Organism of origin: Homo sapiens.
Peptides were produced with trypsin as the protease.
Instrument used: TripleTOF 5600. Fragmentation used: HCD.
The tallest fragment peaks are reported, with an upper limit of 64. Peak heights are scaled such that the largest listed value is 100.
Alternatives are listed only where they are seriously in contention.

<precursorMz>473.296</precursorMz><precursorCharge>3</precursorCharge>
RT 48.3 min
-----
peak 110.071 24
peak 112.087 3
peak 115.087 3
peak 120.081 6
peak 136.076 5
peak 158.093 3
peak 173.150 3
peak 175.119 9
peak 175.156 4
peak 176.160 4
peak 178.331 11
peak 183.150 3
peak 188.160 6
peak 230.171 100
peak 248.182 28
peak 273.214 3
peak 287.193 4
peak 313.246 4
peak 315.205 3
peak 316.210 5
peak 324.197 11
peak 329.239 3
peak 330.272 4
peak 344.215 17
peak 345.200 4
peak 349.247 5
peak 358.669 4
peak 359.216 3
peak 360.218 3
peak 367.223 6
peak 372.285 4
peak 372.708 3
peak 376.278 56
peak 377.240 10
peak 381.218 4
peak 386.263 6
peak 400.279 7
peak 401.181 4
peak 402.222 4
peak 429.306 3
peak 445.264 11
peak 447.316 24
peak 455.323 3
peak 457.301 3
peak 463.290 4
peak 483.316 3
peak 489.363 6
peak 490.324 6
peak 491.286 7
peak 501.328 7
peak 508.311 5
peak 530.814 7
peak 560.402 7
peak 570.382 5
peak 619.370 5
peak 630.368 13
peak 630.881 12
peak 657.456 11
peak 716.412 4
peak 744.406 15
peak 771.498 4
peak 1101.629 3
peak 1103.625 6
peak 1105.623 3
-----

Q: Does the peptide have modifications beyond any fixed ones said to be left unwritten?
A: Yep: a TMT 6/10/11-plex tag on the N-terminus and a TMT 6/10/11-plex tag on K8.

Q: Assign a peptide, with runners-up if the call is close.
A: {"[TMT6plex]-NFRNPLAK[TMT6plex]": 0.99}

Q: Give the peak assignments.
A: 376.278 = y1, 447.316 = y2, 560.402 = y3, 657.456 = y4, 771.498 = y5, 344.215 = b1, 491.286 = b2, 324.197 = b3++, 381.218 = b4++, 429.306 = y2-H2O, 744.406 = b4-NH3, 372.708 = b4-NH3++, 463.290 = a2, 112.087 = R-NH3 immonium, 120.081 = F immonium, 230.171 = intact tag